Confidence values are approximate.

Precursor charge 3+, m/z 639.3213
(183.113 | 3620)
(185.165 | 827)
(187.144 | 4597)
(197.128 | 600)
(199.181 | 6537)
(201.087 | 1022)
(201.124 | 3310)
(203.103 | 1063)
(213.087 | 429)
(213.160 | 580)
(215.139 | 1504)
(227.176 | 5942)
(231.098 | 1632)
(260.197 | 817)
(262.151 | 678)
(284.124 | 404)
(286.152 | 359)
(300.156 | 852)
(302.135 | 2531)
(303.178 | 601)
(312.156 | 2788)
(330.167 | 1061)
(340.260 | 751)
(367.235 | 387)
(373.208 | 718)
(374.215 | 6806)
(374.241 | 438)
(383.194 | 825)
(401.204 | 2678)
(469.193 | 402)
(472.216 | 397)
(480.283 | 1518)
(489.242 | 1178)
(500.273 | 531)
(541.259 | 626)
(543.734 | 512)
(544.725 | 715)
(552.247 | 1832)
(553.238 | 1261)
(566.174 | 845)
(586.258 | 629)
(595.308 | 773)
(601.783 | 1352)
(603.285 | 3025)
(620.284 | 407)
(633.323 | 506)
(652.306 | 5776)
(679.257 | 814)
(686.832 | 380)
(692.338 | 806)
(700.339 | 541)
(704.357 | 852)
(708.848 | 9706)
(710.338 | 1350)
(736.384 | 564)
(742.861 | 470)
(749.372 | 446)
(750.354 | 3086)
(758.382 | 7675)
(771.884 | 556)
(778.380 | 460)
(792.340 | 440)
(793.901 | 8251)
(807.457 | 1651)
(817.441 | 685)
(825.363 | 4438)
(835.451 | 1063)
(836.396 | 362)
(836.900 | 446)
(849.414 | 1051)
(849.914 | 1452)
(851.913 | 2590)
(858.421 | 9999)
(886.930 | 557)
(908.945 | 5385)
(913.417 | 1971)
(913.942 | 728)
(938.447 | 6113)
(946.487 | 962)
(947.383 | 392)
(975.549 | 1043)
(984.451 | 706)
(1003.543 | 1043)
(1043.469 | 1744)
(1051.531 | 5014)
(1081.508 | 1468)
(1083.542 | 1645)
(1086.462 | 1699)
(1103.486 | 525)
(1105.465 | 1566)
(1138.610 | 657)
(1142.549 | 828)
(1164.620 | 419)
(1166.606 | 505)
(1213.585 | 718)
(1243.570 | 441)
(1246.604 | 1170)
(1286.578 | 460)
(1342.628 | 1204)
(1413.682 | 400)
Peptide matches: no reliable match

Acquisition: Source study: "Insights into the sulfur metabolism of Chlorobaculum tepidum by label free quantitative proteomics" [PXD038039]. Organism(s): Chlorobaculum tepidum TLS. Proteolysis was carried out with trypsin. Fragmentation = HCD.